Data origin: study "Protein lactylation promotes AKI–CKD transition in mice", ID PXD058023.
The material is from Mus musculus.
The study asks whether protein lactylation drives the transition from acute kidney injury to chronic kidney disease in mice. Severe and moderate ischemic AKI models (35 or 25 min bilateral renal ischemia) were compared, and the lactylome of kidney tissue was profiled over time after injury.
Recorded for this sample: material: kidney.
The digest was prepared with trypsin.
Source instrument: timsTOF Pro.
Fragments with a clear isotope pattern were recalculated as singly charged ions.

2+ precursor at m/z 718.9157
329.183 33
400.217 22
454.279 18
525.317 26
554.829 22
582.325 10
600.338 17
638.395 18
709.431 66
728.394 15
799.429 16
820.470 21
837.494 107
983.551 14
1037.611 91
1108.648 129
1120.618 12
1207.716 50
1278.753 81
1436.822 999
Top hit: SAAVAK(lac)QALAHGLK, fairly confident
Modified residues: lactylation on K6
Elemental formula: C63H109N19O19
Mass error: +1.5 ppm
Share of listed intensity explained: 100%
Backbone bonds with an ion: 10 of 13
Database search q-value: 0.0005
Source protein: Aconitate hydratase, mitochondrial (Aco2, Q99KI0)
Location: 396-409
Order taken from the database: S1-A2, G12-K14
Ions assigned: 1436.822: parent, 1108.648: y10, 837.494: y8, 1037.611: y9, 1278.753: y12, 709.431: y7, 1207.716: y11, 329.183: b4, 525.317: y5, 400.217: b5, 554.829: y10²⁺, 820.470: y8-NH3, 454.279: y4, 638.395: y6, 600.338: b6, 799.429: b8, 728.394: b7, 983.551: b10, 1120.618: b11, 582.325: b6-H2O